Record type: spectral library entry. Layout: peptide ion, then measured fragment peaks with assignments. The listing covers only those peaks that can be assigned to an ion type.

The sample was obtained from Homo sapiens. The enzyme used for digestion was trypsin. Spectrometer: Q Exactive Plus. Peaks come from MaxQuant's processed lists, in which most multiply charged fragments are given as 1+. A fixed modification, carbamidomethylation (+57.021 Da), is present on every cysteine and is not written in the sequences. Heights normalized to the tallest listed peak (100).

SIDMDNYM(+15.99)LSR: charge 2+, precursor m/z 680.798
136.075:2 [imm Y],
173.128:100 [a(2)],
175.119:5 [y(1)],
201.123:36 [b(2)],
219.080:4 [int. DM-CO],
229.120:2 [int. ID],
247.075:2 [int. DM],
262.150:7 [y(2)],
316.149:24 [b(3)],
375.235:4 [y(3)],
522.269:4 [y(4)],
685.332:10 [y(5)],
735.376:5 [y(6)-CH4SO],
799.369:7 [y(6)],
850.398:9 [y(7)-CH4SO],
914.400:24 [y(7)],
1045.446:11 [y(8)],
1096.470:20 [y(9)-CH4SO],
1160.472:55 [y(9)]
Estimated probability: 0.99

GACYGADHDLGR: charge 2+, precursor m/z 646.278
133.043:16 [imm C(cam)],
136.076:2 [imm Y],
175.119:3 [y(1)],
261.100:4 [a(3)],
289.095:22 [b(3)],
345.222:4 [y(3)],
420.700:2 [y(8)^2],
460.257:4 [y(4)],
502.232:9 [y(9)^2],
597.311:14 [y(5)],
712.340:3 [y(6)],
840.391:26 [y(8)],
1003.447:20 [y(9)],
1163.491:28 [y(10)],
1291.550:100 [precursor]
Estimated probability: 0.99

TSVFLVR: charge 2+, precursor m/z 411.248
120.081:7 [imm F],
159.113:8 [int. SV-CO],
161.092:32 [a(2)],
171.076:9 [b(2)-H2O],
175.119:12 [y(1)],
187.108:4 [int. SV],
189.087:23 [b(2)],
219.149:4 [int. VF-CO],
247.143:3 [int. VF],
257.161:2 [y(2)-NH3],
261.160:3 [int. FL],
270.145:16 [b(3)-H2O],
274.188:7 [y(2)],
288.155:2 [b(3)],
387.271:24 [y(3)],
517.311:2 [y(4)-NH3],
534.340:100 [y(4)],
633.408:70 [y(5)],
702.424:3 [y(6)-H2O],
720.439:27 [y(6)]
Estimated probability: 0.99

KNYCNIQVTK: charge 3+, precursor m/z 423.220
101.071:21 [imm Q],
129.102:87 [y(1)-H2O],
130.086:34 [y(1)-NH3],
133.043:17 [imm C(cam)],
136.076:45 [imm Y],
147.113:93 [y(1)],
230.150:15 [y(2)-H2O],
248.160:70 [y(2)],
347.229:87 [y(3)],
406.209:44 [b(3)],
457.277:28 [y(4)-H2O],
458.261:100 [y(4)-NH3],
475.287:91 [y(4)],
566.238:37 [b(4)],
663.256:52 [b(5)-NH3],
680.278:86 [b(5)],
793.361:28 [b(6)]
Estimated probability: 0.99

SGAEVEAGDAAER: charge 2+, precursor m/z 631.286
145.060:10 [b(2)],
201.087:8 [int. AE],
216.098:26 [b(3)],
229.119:4 [int. EV],
258.108:4 [int. GAE],
327.131:7 [b(4)-H2O],
345.140:38 [b(4)],
444.207:17 [b(5)],
446.233:8 [y(4)],
618.285:53 [y(6)],
689.320:56 [y(7)],
818.363:100 [y(8)],
917.436:39 [y(9)]
Estimated probability: 0.99

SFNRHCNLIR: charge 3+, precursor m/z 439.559
110.071:27 [imm H],
120.081:21 [imm F],
175.118:55 [y(1)],
201.147:7 [y(3)^2],
235.108:6 [b(2)],
288.202:100 [y(2)],
401.286:100 [y(3)],
433.552:8 [precursor-H2O^3],
458.691:19 [b(7)^2],
515.326:12 [y(4)],
916.386:3 [b(7)]
Estimated probability: 0.98